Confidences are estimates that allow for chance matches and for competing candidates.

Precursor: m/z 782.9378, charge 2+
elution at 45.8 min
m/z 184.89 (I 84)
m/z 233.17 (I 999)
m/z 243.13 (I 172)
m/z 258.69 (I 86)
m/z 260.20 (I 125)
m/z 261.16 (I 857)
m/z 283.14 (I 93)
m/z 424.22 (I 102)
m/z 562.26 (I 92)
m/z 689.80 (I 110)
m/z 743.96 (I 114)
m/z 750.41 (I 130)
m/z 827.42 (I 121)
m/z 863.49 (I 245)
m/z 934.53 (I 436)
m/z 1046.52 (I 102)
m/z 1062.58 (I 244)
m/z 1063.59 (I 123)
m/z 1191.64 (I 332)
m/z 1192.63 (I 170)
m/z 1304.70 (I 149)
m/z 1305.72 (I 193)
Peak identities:
- y2 +IK, 260.20
- y6, 750.41
- y7 +L, 863.49
- y8 +A, 934.53
- y9 +Q, 1062.58
- y10 +E, 1191.64
- y11 +I, 1304.70
- b2 +IF, 261.16
- a2, 233.17
- int. IE, 243.13
Peptide matches:
- IFIEQALDDFIIK | 99%
Modified residues: none
Precursor mass error: +4.0 ppm
Cleavages seen: 7 of 12
Precursor neutral mass: 1563.861 Da

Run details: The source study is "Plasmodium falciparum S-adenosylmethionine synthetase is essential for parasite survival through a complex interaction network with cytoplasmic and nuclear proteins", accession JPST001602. Conditions of this sample: organism: Plasmodium falciparum; strain: NF54; extract: streptavidin pull-down of biotinylated proteins; method: nanoLC-MS/MS Orbitrap Exploris 480 DDA positive mode. The proteins underwent trypsin digestion. Note that fragmentation was by HCD.